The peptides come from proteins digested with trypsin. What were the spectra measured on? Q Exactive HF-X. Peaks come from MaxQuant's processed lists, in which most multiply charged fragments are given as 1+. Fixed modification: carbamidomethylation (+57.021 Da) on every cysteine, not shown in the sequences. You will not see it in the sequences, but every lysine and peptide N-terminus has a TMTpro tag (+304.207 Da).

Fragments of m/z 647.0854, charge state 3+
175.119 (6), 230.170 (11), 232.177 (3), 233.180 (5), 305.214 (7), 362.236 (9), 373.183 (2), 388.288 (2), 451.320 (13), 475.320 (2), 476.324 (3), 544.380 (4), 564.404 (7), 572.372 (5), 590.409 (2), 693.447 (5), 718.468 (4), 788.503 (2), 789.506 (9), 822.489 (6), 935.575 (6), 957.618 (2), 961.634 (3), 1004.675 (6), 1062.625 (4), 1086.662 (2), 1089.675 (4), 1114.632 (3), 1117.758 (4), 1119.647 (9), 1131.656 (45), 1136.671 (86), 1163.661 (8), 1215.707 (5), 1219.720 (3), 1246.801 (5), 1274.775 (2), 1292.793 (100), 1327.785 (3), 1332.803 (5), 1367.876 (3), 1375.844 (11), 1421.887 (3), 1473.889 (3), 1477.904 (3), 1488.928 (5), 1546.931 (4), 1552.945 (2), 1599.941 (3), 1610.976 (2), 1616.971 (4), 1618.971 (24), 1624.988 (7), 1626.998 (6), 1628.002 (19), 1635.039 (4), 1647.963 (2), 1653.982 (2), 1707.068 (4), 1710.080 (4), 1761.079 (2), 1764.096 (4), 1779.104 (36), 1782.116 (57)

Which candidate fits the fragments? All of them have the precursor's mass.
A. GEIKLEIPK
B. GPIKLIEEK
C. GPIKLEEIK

It is C, GPIKLEEIK.

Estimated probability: 99%
Explained peaks: 451.320: y(1)+; 564.404: y(2)+; 693.447: y(3)+; 822.489: y(4)+; 935.575: y(5)+; 1367.876: y(6)+; 789.506: y(8)++; 362.236: b(1)+; 572.372: b(3)+; 1004.675: b(4)+; 1117.758: b(5)+; 1246.801: b(6)+; 1375.844: b(7)+; 1488.928: b(8)+; 544.380: a(3)+; 305.214: whole tag